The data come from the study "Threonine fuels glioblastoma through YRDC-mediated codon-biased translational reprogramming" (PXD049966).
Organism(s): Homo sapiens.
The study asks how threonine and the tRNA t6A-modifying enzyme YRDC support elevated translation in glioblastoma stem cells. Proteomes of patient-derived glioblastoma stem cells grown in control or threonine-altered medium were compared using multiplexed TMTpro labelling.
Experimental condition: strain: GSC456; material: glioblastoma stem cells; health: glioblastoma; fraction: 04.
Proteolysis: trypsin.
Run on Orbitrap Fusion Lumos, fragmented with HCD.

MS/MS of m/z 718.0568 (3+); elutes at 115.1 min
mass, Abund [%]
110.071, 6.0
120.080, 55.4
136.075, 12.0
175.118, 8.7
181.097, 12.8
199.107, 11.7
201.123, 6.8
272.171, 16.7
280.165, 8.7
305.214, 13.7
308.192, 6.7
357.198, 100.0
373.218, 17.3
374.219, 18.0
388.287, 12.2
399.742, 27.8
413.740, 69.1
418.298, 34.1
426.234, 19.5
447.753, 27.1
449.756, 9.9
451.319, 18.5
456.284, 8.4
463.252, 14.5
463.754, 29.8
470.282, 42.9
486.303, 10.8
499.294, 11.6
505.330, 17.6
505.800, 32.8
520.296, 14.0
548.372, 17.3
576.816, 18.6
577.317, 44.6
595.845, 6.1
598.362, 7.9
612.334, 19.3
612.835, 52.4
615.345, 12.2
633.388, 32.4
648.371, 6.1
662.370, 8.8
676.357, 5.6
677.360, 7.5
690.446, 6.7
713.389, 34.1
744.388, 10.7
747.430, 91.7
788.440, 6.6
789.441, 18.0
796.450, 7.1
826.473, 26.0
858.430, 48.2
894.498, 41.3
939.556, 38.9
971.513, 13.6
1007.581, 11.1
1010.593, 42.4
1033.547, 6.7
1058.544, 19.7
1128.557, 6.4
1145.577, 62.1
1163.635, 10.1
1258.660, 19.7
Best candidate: (tmtpro)-ISQNFLSSINEEITPR
ID confidence: confident, 99%
Other contenders: -
Molecular formula: C88[13C]7H155N23[15N]2O31; Calculated mass: 2151.1496 Da; Precursor mass error: -0.5 ppm; Matched intensity: 38%; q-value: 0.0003; Source protein: Breakpoint cluster region protein (BCR, P11274); Taxon: Homo sapiens; Observed mass: 2151.149 Da
Peak annotations: 120.080 (imm F) | 175.118 (y1) | 272.171 (y2) | 305.214 (whole tag) | 373.218 (y3) | 418.298 (b1) | 486.303 (y4) | 505.330 (b2) | 615.345 (y5) | 633.388 (b3) | 744.388 (y6) | 747.430 (b4) | 858.430 (y7) | 894.498 (b5) | 971.513 (y8) | 1007.581 (b6) | 1058.544 (y9) | 1128.557 (y10-NH3) | 1145.577 (y10) | 1163.635 (b8-H2O) | 1258.660 (y11)